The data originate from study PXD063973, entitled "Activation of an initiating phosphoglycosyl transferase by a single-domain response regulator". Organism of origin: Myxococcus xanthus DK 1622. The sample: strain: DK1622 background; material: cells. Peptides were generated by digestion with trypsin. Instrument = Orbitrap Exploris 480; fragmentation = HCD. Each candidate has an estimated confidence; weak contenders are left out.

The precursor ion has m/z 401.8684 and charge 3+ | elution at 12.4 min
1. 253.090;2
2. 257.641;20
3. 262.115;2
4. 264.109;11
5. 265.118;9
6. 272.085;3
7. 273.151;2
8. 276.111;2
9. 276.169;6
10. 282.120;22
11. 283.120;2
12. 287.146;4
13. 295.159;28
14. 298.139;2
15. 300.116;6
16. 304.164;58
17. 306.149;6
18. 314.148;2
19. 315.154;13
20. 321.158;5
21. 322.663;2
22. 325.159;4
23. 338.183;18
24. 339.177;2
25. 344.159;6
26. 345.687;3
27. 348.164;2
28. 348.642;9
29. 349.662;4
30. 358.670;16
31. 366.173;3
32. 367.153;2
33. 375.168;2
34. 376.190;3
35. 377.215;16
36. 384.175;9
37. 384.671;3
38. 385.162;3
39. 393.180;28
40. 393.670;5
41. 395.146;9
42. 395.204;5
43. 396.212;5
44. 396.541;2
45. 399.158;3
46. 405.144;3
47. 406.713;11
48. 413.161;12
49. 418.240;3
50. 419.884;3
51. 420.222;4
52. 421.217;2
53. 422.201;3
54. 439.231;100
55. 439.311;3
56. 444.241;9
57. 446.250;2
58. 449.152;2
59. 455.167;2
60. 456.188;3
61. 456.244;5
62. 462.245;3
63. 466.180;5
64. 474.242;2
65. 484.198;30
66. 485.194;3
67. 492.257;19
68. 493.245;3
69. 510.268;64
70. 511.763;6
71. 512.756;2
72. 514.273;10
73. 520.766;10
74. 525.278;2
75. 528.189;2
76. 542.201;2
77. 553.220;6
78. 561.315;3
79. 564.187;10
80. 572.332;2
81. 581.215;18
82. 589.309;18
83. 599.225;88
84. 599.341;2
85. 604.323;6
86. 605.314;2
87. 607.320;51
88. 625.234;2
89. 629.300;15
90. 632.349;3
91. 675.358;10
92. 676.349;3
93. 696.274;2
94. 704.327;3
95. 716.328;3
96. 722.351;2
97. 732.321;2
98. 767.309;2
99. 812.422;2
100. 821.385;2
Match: YEVHAWKDR
How sure: very likely
Competing matches: none found
PTMs: none | Formula: C55H78N16O15 | Cleavages seen: 6 of 8 | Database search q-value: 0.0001 | Protein: prolyl oligopeptidase (pep, Q1DAS8) | Taxon: Myxococcus xanthus | Stretches of unproven order: K7-R9
Peaks accounted for:
ion	m/z
y3	418.240
y4	604.323
y5	675.358
y5++	338.183
y6	812.422
y6++	406.713
y7++	456.244
y8++	520.766
y8-H2O++	511.763
b6-H2O++	384.671
a2	265.118
Probable second peptide in the scan: GHSMADPATYR [z=3] - b3 282.120, b4 413.161, y3 439.231, b5 484.198, y4 510.268, b6 599.225, y5 607.320, b7 696.274, y6 722.351